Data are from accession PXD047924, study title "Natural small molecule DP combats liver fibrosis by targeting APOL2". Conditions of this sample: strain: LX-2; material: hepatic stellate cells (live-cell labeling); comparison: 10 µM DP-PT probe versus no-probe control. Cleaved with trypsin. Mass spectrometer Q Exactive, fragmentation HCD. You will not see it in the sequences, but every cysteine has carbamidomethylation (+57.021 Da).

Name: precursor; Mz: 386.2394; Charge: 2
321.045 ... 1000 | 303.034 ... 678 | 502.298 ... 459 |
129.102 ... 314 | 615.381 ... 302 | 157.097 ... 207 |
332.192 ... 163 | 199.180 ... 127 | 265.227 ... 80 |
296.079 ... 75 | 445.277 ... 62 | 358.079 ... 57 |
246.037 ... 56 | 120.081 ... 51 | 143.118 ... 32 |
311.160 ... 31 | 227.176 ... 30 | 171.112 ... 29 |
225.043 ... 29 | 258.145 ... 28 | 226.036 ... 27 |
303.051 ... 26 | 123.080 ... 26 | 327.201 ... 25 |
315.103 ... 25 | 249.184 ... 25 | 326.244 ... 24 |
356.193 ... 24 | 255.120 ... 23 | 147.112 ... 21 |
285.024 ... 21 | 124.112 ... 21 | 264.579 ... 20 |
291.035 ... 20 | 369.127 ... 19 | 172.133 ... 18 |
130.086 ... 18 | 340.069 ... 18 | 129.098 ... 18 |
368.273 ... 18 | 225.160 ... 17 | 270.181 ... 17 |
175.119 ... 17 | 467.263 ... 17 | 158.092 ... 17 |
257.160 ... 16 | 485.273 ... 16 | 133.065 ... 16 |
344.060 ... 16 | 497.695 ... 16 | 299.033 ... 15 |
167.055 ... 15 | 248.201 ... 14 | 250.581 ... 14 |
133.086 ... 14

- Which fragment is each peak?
  147.112 is y1, 332.192 is y3, 445.277 is y4, 502.298 is y5, 615.381 is y6, 157.097 is b1, 270.181 is b2, 327.201 is b3, 130.086 is y1-NH3, 257.160 is y2-H2O, 258.145 is y2-NH3, 485.273 is y5-NH3, 129.102 is a1, 356.193 is internal GLGQ

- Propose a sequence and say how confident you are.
  #1 [Carbamyl]-LLGLGQK (90%)

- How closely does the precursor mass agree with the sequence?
  The theoretical m/z is 386.2398, which gives an error of -1.0 ppm.

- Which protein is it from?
  Nuclear autoantigenic sperm protein (NASP, P49321), residues 46 to 52.